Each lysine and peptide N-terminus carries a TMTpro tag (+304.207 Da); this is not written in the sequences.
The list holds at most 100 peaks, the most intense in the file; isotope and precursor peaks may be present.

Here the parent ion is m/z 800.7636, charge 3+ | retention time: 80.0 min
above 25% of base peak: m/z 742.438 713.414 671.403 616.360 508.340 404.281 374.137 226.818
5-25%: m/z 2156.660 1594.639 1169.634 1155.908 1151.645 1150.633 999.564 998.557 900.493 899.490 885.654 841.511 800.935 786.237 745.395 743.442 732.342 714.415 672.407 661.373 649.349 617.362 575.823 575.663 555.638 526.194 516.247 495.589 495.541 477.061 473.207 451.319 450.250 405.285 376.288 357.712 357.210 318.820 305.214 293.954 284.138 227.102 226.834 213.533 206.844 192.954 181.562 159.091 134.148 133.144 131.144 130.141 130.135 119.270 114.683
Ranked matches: {"VPDPWVSTPEM(ox)VAYGK": "very strong"}
PTMs: oxidation on M11
Theoretical neutral mass: 2399.2692 Da
Error: -0.1 ppm
Explained intensity: 65%
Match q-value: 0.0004
Source protein: Cytochrome c domain-containing protein (Bd0284, Q6MR17)
Protein positions: 63-78
Order not fixed by the main ion series: P2-D3, S7-M11
Labelled peaks:
- 130.14: reporter
- 130.14: reporter
- 131.14: reporter
- 133.14: reporter
- 134.15: reporter
- 159.09: W immonium
- 227.10: int PE
- 284.14: int PW
- 305.21: tag ion
- 374.14: int PEM(ox)
- 376.29: a1
- 404.28: b1
- 405.29: b1 M+1
- 451.32: y1
- 473.21: int PEM(ox)V
- 508.34: y2
- 616.36: b3
- 617.36: b3 M+1
- 671.40: y3
- 672.41: y3 M+1
- 713.41: b4
- 714.42: b4 M+1
- 742.44: y4
- 743.44: y4 M+1
- 841.51: y5
- 899.49: b5
- 900.49: b5 M+1
- 998.56: b6
- 999.56: b6 M+1
- 1150.63: y8-CH4SO
- 1151.65: y8-CH4SO M+1

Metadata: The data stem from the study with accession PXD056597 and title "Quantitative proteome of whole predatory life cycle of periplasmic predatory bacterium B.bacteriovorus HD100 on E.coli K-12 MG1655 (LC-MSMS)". The sample originates from Bdellovibrio bacteriovorus HD100. Recorded for this sample: strain: HD100 and K-12 MG1655; material: cell pellet; genotype: wild type; medium: Ca/HEPES buffer. For digestion, trypsin was used. The spectra were recorded on Orbitrap Fusion Lumos.